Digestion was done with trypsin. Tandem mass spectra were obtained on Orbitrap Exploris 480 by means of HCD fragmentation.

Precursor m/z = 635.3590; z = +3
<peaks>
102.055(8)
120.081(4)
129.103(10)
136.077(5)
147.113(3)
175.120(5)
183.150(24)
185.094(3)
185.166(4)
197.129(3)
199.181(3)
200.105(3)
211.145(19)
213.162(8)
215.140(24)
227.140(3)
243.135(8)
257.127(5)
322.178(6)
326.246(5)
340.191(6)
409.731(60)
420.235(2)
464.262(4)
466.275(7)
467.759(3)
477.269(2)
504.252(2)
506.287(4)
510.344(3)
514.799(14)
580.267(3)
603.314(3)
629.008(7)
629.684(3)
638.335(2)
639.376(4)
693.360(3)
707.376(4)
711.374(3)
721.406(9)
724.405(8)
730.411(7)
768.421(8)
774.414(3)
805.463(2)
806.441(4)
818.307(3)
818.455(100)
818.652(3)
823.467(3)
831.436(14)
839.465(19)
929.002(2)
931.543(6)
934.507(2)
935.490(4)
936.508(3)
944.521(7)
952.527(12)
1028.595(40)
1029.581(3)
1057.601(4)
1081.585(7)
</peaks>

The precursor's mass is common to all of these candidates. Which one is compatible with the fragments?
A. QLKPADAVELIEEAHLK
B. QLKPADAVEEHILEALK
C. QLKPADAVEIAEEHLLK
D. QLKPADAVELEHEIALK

Answer: C
Number of matched b and y ions: 7 for A, 5 for B, 10 for C and 7 for D.

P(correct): 99%
Assigned peaks:
mz,ion
102.055,imm. E
129.103,y(1)-18
147.113,y(1)
420.235,y(7)(2+)
467.759,b(9)-18(2+)
510.344,y(4)
629.684,precursor-17(3+)
639.376,y(5)
707.376,b(7)-17
724.405,b(7)
768.421,y(6)
805.463,b(8)-18
806.441,b(8)-17
823.467,b(8)
839.465,y(7)
934.507,b(9)-18
935.490,b(9)-17
952.527,b(9)
1081.585,y(9)
Probably co-isolated: EIPLPSGIAFAR/2 at m/z 635.86, with y(1) 175.120, b(2) 243.135, y(4) 464.262, y(8) 818.455, y(9) 931.543, y(10) 1028.595